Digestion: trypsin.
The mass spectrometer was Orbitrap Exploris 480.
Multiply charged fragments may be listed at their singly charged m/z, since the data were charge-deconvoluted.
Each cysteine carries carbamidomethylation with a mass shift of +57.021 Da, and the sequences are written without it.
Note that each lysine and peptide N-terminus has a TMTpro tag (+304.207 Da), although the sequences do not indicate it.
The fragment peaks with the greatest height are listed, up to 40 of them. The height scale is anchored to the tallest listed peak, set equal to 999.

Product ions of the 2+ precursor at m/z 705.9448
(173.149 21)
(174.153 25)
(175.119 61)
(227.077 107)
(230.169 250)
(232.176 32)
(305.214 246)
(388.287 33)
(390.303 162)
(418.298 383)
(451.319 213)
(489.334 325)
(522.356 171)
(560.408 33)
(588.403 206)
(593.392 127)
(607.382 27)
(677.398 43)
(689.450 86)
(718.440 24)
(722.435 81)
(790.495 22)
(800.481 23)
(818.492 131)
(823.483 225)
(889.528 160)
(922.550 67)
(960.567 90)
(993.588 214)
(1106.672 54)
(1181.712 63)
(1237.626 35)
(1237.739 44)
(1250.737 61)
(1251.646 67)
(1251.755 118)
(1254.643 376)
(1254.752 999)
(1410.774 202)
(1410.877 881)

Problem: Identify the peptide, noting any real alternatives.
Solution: IAVTEAAK - 99%

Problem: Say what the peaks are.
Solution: 305.214 [whole tag]; 390.303 [a1]; 418.298 [b1]; 451.319 [y1]; 489.334 [b2]; 522.356 [y2]; 560.408 [a3]; 588.403 [b3]; 593.392 [y3]; 689.450 [b4]; 722.435 [y4]; 790.495 [a5]; 800.481 [b5-H2O]; 818.492 [b5]; 823.483 [y5]; 889.528 [b6]; 922.550 [y6]; 960.567 [b7]; 993.588 [y7]; 1410.877 [prec]